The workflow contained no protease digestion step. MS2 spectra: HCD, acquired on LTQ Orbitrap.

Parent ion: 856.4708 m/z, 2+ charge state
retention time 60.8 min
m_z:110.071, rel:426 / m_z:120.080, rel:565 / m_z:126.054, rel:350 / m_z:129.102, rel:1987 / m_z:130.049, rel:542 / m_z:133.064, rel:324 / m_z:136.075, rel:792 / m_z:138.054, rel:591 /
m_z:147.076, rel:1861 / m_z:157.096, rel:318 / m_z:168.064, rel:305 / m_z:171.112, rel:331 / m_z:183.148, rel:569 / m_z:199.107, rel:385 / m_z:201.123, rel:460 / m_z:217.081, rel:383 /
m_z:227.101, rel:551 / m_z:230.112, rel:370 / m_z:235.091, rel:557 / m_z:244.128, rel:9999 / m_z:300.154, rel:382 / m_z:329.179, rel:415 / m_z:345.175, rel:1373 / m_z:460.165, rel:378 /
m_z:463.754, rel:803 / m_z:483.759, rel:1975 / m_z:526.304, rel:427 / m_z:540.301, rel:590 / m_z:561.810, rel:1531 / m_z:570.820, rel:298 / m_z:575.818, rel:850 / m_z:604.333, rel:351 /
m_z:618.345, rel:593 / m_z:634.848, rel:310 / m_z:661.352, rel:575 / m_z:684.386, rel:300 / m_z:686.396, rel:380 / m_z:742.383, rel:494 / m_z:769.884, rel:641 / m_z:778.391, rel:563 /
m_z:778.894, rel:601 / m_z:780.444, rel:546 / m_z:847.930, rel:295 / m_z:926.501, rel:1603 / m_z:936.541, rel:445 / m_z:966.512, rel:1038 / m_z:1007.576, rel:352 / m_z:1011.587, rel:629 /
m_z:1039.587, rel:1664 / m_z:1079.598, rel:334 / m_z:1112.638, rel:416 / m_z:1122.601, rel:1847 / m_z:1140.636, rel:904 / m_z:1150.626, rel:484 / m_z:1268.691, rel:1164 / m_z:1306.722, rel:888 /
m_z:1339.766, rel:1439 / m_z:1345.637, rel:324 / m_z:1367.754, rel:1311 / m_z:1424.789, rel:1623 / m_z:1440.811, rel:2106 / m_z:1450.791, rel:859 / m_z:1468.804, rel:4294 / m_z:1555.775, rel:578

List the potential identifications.
1. LQDRGATLALTQVTPQ, near certain

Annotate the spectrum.
y1 147.076
y2 244.128
y3 345.175
b7 742.383
b9 926.501
b9 2+ 463.754
b10 1039.587
b11 1140.636
b11 2+ 570.820
b12 1268.691
b12 2+ 634.848
b13 1367.754
b13 2+ 684.386
b14 1468.804
y1-NH3 130.049
y2-NH3 227.101
b11-H2O 2+ 561.810
b14-H2O 1450.791
a3 329.179
a10 1011.587
a11 1112.638
a13 1339.766
a14 1440.811
int TP-CO 171.112
int TP 199.107
int VT 201.123
int TQ 230.112
Looks chimeric with: GVPLYRHIADLAGNSE, charge 2, m/z 856.44; its peaks: b2 157.096, y2 235.091, b6 686.396, b8 936.541, b9 1007.576, b10 1122.601, b12 1306.722, y12 1345.637, y14 1555.775